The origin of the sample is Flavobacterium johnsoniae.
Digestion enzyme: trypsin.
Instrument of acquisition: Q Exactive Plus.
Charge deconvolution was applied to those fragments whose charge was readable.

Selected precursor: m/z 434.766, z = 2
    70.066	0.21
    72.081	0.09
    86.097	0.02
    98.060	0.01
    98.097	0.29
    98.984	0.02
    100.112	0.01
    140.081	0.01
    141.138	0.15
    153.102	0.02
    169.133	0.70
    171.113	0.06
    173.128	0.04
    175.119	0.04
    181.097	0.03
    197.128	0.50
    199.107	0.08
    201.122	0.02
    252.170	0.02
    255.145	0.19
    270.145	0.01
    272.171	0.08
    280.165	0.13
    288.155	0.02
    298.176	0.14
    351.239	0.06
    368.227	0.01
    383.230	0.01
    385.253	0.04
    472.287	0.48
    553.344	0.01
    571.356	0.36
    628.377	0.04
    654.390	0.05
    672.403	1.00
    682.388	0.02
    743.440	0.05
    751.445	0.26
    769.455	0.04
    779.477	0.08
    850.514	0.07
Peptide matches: no confident match